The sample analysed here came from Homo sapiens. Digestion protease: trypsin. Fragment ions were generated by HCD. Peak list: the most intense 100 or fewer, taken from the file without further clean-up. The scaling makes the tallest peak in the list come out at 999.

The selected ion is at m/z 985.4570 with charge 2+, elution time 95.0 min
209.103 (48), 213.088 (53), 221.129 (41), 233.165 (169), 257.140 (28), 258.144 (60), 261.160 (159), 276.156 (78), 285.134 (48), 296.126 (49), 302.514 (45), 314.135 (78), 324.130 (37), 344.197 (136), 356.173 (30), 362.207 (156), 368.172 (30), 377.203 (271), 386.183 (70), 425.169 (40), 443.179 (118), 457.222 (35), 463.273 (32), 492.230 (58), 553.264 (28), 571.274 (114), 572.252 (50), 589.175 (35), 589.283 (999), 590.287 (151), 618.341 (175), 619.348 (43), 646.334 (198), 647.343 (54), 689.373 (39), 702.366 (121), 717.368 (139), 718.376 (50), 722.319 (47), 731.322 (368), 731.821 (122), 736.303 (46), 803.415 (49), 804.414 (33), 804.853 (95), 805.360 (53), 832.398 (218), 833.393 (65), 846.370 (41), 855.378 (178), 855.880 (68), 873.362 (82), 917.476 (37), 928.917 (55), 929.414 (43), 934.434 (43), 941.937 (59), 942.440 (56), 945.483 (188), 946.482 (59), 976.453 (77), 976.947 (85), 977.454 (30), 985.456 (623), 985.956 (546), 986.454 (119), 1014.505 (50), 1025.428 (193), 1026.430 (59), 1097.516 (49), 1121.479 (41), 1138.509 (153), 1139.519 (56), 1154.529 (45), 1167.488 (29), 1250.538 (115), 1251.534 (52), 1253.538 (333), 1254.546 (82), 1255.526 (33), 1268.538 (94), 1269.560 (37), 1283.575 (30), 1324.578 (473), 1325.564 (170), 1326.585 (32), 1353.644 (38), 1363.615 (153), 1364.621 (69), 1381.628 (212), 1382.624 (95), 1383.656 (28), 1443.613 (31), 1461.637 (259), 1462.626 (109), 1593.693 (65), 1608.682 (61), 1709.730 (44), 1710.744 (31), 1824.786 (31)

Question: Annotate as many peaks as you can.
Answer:
  276.156 y2
  377.203 y3
  492.230 y4
  589.283 y5
  702.366 y6
  803.415 y7
  1025.428 y8
  1138.509 y9
  1253.538 y10
  1324.578 y11
  1461.637 y12
  731.322 y12²⁺
  1608.682 y13
  804.853 y13²⁺
  1709.730 y14
  855.378 y14²⁺
  928.917 y15²⁺
  261.160 b2
  362.207 b3
  646.334 b5
  717.368 b6
  832.398 b7
  945.483 b8
  1167.488 b9
  1268.538 b10
  1381.628 b11
  1593.693 b13
  258.144 y2-H2O
  571.274 y5-H2O
  572.252 y5-NH3
  1121.479 y9-NH3
  1443.613 y12-H2O
  722.319 y12-H2O²⁺
  846.370 y14-H2O²⁺
  344.197 b3-H2O
  1250.538 b10-H2O
  1363.615 b11-H2O
  233.165 a2
  618.341 a5
  689.373 a6
  976.453 precursor-H2O²⁺
  985.456 precursor²⁺
  209.103 HA internal
  213.088 PD internal
  257.140 FH-CO internal
  285.134 FH internal
  296.126 PDT-H2O internal
  314.135 PDT internal
  324.130 HAD internal
  356.173 FHA internal
  368.172 TFH-H2O internal
  386.183 TFH internal
  443.179 PDTE internal
  457.222 TFHA internal
  590.287 y5 M+1
  619.348 a5 M+1
  647.343 b5 M+1
  718.376 b6 M+1
  731.821 y12²⁺ M+1
  804.414 y7 M+1
  805.360 y13²⁺ M+1
  855.880 y14²⁺ M+1
  929.414 y15²⁺ M+1
  946.482 b8 M+1
  976.947 precursor-H2O²⁺ M+1
  977.454 precursor-H2O²⁺ M+2
  985.956 precursor²⁺ M+1
  986.454 precursor²⁺ M+2
  1026.430 y8 M+1
  1139.519 y9 M+1
  1251.534 b10-H2O M+1
  1254.546 y10 M+1
  1364.621 b11-H2O M+1
  1382.624 b11 M+1
  1710.744 y14 M+1

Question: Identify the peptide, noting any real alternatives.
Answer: LFTFHADIC[Cysteinyl]TLPDTEK
Match confidence: 0.90

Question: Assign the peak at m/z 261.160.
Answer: The peak at m/z 261.160 is the ion b2, which here means the first 2 residues (LF), charge 1+.

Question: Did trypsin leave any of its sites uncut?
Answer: It has none.

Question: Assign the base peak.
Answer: Peak m/z 589.283 -> y5: the last 5 residues (PDTEK), charge 1+.